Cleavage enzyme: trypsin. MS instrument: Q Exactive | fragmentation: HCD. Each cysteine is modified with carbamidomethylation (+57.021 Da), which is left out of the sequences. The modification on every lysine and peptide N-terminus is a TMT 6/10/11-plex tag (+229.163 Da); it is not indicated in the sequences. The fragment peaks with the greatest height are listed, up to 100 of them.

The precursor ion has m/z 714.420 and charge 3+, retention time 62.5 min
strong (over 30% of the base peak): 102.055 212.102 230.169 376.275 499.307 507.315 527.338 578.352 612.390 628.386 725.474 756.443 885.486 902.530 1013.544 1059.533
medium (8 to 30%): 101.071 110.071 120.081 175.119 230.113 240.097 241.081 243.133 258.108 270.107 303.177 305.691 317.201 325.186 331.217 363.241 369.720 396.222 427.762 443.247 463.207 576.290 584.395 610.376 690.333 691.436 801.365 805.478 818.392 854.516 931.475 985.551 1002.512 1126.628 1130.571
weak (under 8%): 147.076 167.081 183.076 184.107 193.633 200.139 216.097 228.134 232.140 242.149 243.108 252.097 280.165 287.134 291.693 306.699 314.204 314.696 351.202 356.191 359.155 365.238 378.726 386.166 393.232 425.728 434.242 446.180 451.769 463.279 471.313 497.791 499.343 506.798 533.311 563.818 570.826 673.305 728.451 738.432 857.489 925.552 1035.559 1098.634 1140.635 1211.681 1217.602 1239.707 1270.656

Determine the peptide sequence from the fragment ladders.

The neutral mass of the precursor (m/z 714.420, 3+) is 2140.238 Da.

Take water plus a proton (19.018) as the start and read the y series from the C-terminus:
y1 376.275: +357.257 = K(+229.16)
y2 507.315: +131.040 = M
y3 578.352: +71.037 = A
y4 691.436: +113.084 = L/I
y5 805.478: +114.042 = N
y6 902.530: +97.052 = P
End of the y ladder to MH+: 1238.72 = residues left unassigned

With a proton (1.007) as the starting point, the b ladder from the N-terminus reads:
b1 317.201: +316.194 = S with the terminal +229.16
b3 527.338: +210.137 = a gap that may be L/I + P (this step gives no order)
b4 628.386: +101.048 = T
b5 756.443: +128.057 = Q
b6 885.486: +129.043 = E
b7 1013.544: +128.058 = Q
b8 1126.628: +113.084 = L/I
b9 1239.707: +113.079 = L/I

Sequence with mass gaps: S<210.137>TQEQLLPNLAMK. L is written for L/I.

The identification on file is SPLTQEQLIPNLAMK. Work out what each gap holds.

PL accounts for the 210.137 gap (calc. 210.137).
Total: 2140.233 Da calculated, 2140.238 Da from the precursor.

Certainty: 99%
Annotation: 376.275 is y1+ +K | 507.315 is y2+ +M | 578.352 is y3+ +A | 691.436 is y4+ +L | 805.478 is y5+ +N | 902.530 is y6+ +P | 451.769 is y6++ | 317.201 is b1+ +S | 527.338 is b3+ +PL | 628.386 is b4+ +T | 756.443 is b5+ +Q | 885.486 is b6+ +E | 1013.544 is b7+ +Q | 1126.628 is b8+ +L | 1239.707 is b9+ +I | 610.376 is b4-H2O+ | 738.432 is b5-H2O+ | 499.343 is a3+ | 728.451 is a5+ | 857.489 is a6+ | 985.551 is a7+ | 1098.634 is a8+ | 325.186 is internal IPN | 359.155 is internal TQE | 386.166 is internal QEQ | 396.222 is internal PNLA | 101.071 is Q immonium | 102.055 is E immonium | 230.169 is cleaved tag
Looks chimeric with: TPAILEASAGAIQNLCAGR/3 at m/z 714.72, with 175.119 is y1+ | 232.140 is y2+ | 303.177 is y3+ | 463.207 is y4+ | 499.307 is b3+ | 576.290 is y5+ | 612.390 is b4+ | 690.333 is y6+ | 725.474 is b5+ | 818.392 is y7+ | 854.516 is b6+ | 925.552 is b7+ | 931.475 is y8+ | 1002.512 is y9+ | 1059.533 is y10+ | 1130.571 is y11+ | 1211.681 is b11+ | 1217.602 is y12+